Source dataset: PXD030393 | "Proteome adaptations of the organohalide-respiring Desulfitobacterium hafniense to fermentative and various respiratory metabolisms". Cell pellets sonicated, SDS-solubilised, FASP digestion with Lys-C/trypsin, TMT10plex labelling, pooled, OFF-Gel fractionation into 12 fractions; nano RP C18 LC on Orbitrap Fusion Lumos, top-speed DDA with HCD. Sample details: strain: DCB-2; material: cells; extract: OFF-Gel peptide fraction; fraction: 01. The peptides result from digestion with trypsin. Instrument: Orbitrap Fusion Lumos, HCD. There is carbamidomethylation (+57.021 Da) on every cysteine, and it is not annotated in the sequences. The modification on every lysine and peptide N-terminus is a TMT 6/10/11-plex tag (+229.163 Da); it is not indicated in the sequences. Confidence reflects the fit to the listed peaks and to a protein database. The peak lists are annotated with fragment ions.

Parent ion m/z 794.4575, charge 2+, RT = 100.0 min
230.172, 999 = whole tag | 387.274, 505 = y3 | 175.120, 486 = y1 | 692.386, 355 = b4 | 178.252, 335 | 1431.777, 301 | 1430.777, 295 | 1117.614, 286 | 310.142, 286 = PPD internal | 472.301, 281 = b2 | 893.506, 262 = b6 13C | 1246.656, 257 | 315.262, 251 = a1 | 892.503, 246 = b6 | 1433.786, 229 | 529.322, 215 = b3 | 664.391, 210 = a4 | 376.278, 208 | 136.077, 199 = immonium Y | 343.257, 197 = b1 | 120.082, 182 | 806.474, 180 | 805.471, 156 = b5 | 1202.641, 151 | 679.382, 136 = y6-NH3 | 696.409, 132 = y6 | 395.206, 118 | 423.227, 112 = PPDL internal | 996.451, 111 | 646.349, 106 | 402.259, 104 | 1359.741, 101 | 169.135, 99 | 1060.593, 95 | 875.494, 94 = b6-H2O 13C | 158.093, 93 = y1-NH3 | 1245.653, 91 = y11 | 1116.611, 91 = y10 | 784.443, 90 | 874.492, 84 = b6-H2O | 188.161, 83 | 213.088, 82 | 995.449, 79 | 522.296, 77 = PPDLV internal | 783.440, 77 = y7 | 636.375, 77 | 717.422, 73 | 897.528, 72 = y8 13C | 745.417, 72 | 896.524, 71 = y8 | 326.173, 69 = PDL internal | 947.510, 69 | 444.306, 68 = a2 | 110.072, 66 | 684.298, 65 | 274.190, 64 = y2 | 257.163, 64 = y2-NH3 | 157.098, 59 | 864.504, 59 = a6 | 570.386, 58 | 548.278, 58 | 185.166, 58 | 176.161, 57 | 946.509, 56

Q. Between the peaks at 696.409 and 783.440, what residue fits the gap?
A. The peaks are 87.031 apart, matching serine (S) with residue mass 87.032.

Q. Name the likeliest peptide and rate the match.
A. LEGYISPPDLVR (0.99)